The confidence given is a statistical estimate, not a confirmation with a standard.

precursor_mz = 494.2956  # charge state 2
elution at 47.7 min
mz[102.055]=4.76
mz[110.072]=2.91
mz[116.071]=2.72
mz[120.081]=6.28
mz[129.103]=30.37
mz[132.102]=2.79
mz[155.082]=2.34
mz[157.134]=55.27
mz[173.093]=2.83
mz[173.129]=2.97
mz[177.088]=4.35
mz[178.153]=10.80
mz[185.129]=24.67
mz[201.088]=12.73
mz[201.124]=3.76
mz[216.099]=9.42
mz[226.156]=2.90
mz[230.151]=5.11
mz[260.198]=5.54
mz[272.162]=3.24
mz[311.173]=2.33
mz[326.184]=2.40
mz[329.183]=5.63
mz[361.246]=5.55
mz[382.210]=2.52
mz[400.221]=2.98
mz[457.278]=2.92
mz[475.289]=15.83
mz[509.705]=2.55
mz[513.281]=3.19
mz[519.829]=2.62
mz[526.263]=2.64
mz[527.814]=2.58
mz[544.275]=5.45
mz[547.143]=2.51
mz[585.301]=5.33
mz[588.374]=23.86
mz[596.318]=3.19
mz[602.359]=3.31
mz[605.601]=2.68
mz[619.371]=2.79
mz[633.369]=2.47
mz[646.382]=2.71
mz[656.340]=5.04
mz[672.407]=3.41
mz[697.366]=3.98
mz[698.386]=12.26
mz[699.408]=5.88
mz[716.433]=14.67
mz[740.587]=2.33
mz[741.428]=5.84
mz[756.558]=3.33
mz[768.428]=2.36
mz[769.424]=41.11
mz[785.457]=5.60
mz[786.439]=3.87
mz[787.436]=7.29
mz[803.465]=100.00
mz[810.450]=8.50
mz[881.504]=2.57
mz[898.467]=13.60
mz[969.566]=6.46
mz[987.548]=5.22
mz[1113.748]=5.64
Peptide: ALSQINTKL
Certainty: 0.99
Mods: none
Formula: C43H78N12O14
Share of listed intensity explained: 54%
Backbone bonds with an ion: 7 of 8
Species: Homo sapiens
Measured neutral mass: 986.577 Da
Labelled peaks: 132.102 y1, 157.134 a2, 173.129 LS-CO internal, 185.129 b2, 201.124 LS internal, 216.099 SQ internal, 230.151 TK internal, 260.198 y2, 272.162 b3, 311.173 LSQ-H2O internal, 329.183 LSQ internal, 361.246 y3, 382.210 b4-H2O, 400.221 b4, 457.278 y4-H2O, 475.289 y4, 588.374 y5, 699.408 y6-NH3, 716.433 y6, 785.457 y7-H2O, 786.439 y7-NH3, 803.465 y7

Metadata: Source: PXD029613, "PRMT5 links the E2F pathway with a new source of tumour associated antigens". The specimen is from Homo sapiens. Undigested sample; no protease applied. Instrument: Orbitrap Fusion Lumos.